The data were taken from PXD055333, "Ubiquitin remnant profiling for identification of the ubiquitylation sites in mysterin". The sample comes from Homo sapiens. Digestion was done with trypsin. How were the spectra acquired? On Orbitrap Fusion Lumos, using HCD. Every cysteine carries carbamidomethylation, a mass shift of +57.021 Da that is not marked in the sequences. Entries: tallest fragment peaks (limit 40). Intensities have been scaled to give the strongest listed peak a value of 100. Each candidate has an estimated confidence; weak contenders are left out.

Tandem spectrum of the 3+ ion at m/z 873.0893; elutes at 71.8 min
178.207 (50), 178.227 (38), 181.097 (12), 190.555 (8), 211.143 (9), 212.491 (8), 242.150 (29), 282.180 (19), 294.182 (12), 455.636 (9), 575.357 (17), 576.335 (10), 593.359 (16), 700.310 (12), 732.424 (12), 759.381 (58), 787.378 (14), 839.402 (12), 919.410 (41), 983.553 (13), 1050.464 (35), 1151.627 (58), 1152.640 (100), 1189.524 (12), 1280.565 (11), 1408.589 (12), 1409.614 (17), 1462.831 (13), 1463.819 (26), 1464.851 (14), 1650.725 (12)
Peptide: LQQQLQDIK[GG]EQTMCPVCLDR [0.90]
Modifications: a diglycine remnant of ubiquitin on K9
Theoretical neutral mass: 2616.2458 Da
Error: +0.1 ppm
Matched intensity: 26%
Bonds covered: 6 of 19
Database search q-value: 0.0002
From protein: E3 ubiquitin-protein ligase MIB1 (MIB1, Q86YT6)
Protein positions: 950-969
Observed mass: 2616.246 Da
Annotation: y6 759.381, y7 919.410, y8 1050.464, b2 242.150, y12 1650.725, y11 1408.589